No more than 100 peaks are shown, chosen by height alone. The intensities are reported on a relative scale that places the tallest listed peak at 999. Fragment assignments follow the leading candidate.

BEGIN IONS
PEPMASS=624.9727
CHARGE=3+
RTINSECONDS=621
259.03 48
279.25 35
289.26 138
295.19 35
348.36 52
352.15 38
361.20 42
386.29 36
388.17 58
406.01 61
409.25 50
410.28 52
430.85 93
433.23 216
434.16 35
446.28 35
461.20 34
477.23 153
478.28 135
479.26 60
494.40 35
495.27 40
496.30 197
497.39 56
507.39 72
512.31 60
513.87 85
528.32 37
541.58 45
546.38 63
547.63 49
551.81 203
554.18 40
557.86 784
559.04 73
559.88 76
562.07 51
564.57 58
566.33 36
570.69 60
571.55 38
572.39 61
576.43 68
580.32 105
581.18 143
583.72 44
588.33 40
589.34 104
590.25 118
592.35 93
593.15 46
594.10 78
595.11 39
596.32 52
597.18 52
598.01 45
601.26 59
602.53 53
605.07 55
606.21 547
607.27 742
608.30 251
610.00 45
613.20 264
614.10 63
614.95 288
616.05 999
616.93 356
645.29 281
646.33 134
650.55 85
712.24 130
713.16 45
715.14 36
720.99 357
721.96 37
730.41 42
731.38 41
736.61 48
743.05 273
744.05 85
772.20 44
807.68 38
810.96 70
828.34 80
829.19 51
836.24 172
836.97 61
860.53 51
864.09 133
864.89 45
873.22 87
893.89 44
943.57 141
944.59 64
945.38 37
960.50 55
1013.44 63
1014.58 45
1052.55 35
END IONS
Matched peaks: 433.23 [y4] | 645.29 [y6 +PD] | 860.53 [y8 +SK] | 430.85 [y8++] | 650.55 [y12++] | 743.05 [y14++ +GK] | 836.24 [y16++ +GE] | 557.86 [y16+++] | 446.28 [b5] | 730.41 [b7 +KR] | 1013.44 [b10 +PGE] | 614.95 [b12++ +SK] | 720.99 [b14++ +PD] | 828.34 [b16++ +SQ] | 864.09 [b17++ +A] | 606.21 [b12-H2O++ or b12-NH3++] | 434.16 [y4 M+1] | 646.33 [y6 M+1] | 1014.58 [b10 M+1]
Best hit: SDGEGKRPGESKPDSQAK - almost certain, 99%
Mods: none
Molecular formula: C75H125N25O31
Theoretical neutral mass: 1871.8973 Da
Bonds covered: 10 of 17
Neutral mass: 1871.896 Da
Stretches of unproven order: S1-D2, G3-E4, P8-E10, S11-K12, P13-D14, S15-Q16

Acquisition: organism=Rattus norvegicus. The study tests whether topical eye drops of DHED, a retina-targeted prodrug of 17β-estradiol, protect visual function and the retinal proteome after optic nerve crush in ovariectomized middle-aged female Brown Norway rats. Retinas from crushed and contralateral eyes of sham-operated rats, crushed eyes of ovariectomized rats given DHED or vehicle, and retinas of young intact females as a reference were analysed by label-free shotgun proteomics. Recorded for this sample: strain: Brown Norway; material: retina. Proteolytic enzyme: trypsin. For these measurements the instrument was LTQ Orbitrap Velos. Fragment m/z values are accurate only to about 0.5.